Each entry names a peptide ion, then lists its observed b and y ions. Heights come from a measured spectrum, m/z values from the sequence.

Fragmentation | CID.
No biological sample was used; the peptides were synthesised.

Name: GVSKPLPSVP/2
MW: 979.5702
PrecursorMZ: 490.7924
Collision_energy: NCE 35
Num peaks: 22
157.097 3 b2
215.139 3 y2
235.142 1 b5++
244.129 1 b3
302.171 7 y3
340.211 1 b7++
369.231 5 y7++
372.224 5 b4
383.727 1 b8++
399.224 6 y4
412.747 20 y8++
433.261 47 b9++
462.282 42 y9++
469.277 15 b5
512.308 2 y5
582.361 5 b6
609.361 2 y6
679.414 4 b7
737.456 2 y7
766.446 3 b8
824.488 3 y8
865.514 100 b9

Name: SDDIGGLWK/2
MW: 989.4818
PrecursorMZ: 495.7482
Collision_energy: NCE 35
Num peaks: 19
147.113 2 y1
203.066 17 b2
252.152 1 y4++
318.093 30 b3
333.192 12 y2
337.205 1 y6++
394.719 2 y7++
431.177 24 b4
446.276 2 y3
452.232 2 y8++
488.199 4 b5
503.298 9 y4
545.220 1 b6
560.319 100 y5
658.304 6 b7
673.403 22 y6
788.430 57 y7
844.384 8 b8
903.457 2 y8

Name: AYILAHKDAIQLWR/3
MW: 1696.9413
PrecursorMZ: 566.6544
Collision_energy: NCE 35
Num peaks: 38
175.119 1 y1
181.103 1 y2++
235.108 21 b2
301.674 1 y4++
335.190 1 b6++
348.192 16 b3
358.216 2 y5++
361.198 7 y2
399.237 1 b7++
451.248 7 y7++
456.751 8 b8++
461.276 5 b4
474.282 14 y3
492.269 7 b9++
515.296 8 y8++
532.313 4 b5
548.811 23 b10++
583.825 38 y9++
602.341 30 y4
612.840 7 b11++
619.344 54 y10++
669.372 8 b6
669.382 8 b12++
675.886 88 y11++
715.425 6 y5
732.428 100 y12++
762.422 2 b13++
786.462 6 y6
797.467 1 b7
813.959 5 y13++
901.489 7 y7
912.494 1 b8
983.531 2 b9
1029.584 3 y8
1096.615 1 b10
1166.643 1 y9
1224.674 1 b11
1237.680 1 y10

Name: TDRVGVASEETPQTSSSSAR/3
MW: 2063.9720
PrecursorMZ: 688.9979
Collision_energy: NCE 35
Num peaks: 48
217.082 1 b2
246.156 2 y2
254.130 1 y5++
265.140 1 b5++
297.646 1 y6++
333.188 3 y3
348.170 1 y7++
350.193 1 b7++
373.183 2 b3
393.709 1 b8++
412.199 1 y8++
420.220 11 y4
458.230 4 b9++
460.725 100 y9++
472.251 4 b4
507.252 22 y5
511.249 26 y10++
522.751 13 b10++
529.273 4 b5
573.275 46 b11++
575.770 3 y11++
594.284 23 y6
621.802 2 b12++
628.341 9 b6
640.292 3 y12++
683.808 1 y13++
695.332 17 y7
699.378 10 b7
719.326 4 y14++
736.355 15 b14++
779.871 12 b15++
786.410 7 b8
797.371 3 y16++
823.387 16 b16++
823.390 16 y8
846.905 1 y17++
866.903 2 b17++
915.453 10 b9
920.443 78 y9
924.956 1 y18++
945.937 3 b19++
982.469 1 y19++
1021.491 11 y10
1044.496 13 b10
1145.543 44 b11
1150.533 3 y11
1242.596 1 b12
1370.655 1 b13

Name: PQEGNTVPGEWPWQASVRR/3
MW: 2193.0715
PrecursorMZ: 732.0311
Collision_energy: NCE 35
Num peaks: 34
226.119 4 b2
259.164 1 y4++
294.682 1 y5++
331.220 1 y2
355.161 4 b3
358.712 1 y6++
412.183 2 b4
430.288 1 y3
500.278 4 y8++
517.320 1 y4
526.226 3 b5
588.358 1 y5
593.317 27 y9++
627.273 1 b6
686.349 3 y11++
716.416 1 y6
726.342 3 b7
734.876 1 y12++
784.410 17 y13++
823.394 1 b8
834.934 19 y14++
880.416 1 b9
891.955 8 y15++
902.495 1 y7
920.466 41 y16++
984.987 100 y17++
999.548 1 y8
1009.458 2 b10
1010.487 2 b18++
1049.017 8 y18++
1185.628 1 y9
1195.538 1 b11
1292.591 1 b12
1314.670 1 y10

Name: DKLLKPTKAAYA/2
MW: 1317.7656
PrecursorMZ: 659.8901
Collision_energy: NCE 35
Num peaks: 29
244.129 5 b2
253.118 7 y2
324.155 1 y3
348.226 1 b6++
357.213 14 b3
361.198 1 y7++
395.193 1 y4
425.245 3 y8++
462.797 1 b8++
470.297 32 b4
481.787 1 y9++
498.316 4 b9++
523.287 2 y5
533.835 29 b10++
538.329 11 y10++
598.392 21 b5
602.377 27 y11++
615.366 100 b11++
624.335 8 y6
695.445 1 b6
721.388 54 y7
796.493 2 b7
849.483 27 y8
924.588 6 b8
962.567 18 y9
995.625 6 b9
1066.662 14 b10
1075.651 10 y10
1229.725 1 b11

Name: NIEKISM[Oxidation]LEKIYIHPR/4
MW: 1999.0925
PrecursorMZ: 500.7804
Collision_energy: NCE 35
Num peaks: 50
175.119 4 y1
205.119 4 y3++
228.134 18 b2
229.131 3 y5+++
243.140 1 b4++
261.661 3 y4++
272.172 27 y2
309.524 4 y7+++
343.193 5 y5++
343.198 5 b6++
352.538 1 y8+++
357.177 7 b3
390.233 6 y9+++
399.735 8 y6++
401.553 3 b10+++
409.231 24 y3
416.715 2 b7++
463.782 9 y7++
468.255 51 y11+++
473.257 12 b8++
485.272 100 b4
493.602 1 b12+++
505.950 11 y12+++
522.315 22 y4
528.303 13 y8++
531.297 3 b13+++
537.779 4 b9++
576.983 11 b14+++
598.356 5 b5
609.334 8 b15+++
658.363 11 y10++
658.368 11 b11++
685.378 20 y5
685.388 20 b6
701.879 38 y11++
739.900 4 b12++
758.421 33 y12++
796.442 3 b13++
798.462 7 y6
822.469 3 y13++
832.423 2 b7
913.498 1 b15++
926.557 1 y7
943.532 1 y15++
945.507 1 b8
1055.600 1 y8
1074.550 2 b9
1168.684 1 y9
1202.645 1 b10
1402.751 1 y11

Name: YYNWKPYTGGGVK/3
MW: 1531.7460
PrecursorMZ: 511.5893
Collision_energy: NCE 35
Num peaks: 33
147.113 1 y1
209.126 1 y5++
246.181 1 y2
259.650 1 y6++
303.203 1 y3
327.134 10 b2
341.182 1 y7++
360.224 1 y4
378.179 1 b5++
389.708 5 y8++
417.246 2 y5
441.177 3 b3
453.756 5 y9++
518.293 2 y6
546.795 6 y10++
558.761 1 b8++
587.272 1 b9++
603.817 100 y11++
615.783 1 b10++
627.256 2 b4
644.293 1 b11++
681.357 1 y7
685.349 20 y12++
693.828 1 b12++
755.351 1 b5
778.409 9 y8
852.404 1 b6
906.504 1 y9
1015.467 1 b7
1116.515 1 b8
1173.536 1 b9
1206.627 1 y11
1287.579 1 b11

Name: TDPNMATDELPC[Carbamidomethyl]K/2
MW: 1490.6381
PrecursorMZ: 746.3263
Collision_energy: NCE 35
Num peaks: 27
217.082 1 b2
307.143 1 y2
314.135 1 b3
381.179 1 y6++
404.196 16 y3
428.178 1 b4
467.221 1 y8++
517.280 3 y4
559.218 6 b5
589.763 1 y10++
630.255 6 b6
638.289 100 y11++
646.323 3 y5
695.802 1 y12++
731.303 2 b7
761.350 3 y6
846.330 1 b8
862.398 7 y7
933.435 10 y8
975.372 2 b9
1064.475 3 y9
1088.456 17 b10
1178.518 1 y10
1185.509 1 b11
1275.571 2 y11
1345.540 1 b12
1390.598 1 y12

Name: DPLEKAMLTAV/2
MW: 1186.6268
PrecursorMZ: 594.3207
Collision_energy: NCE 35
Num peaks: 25
189.123 15 y2
213.087 2 b2
290.171 18 y3
292.158 1 b5++
326.171 16 b3
367.217 1 y7++
393.197 1 b7++
403.255 19 y4
449.739 2 b8++
455.214 29 b4
488.281 18 y9++
500.263 18 b9++
534.296 9 y5
535.781 100 b10++
583.309 14 b5
605.333 3 y6
654.346 14 b6
733.428 32 y7
785.386 43 b7
862.470 31 y8
898.470 69 b8
975.554 8 y9
999.518 67 b9
1070.555 23 b10
1072.607 1 y10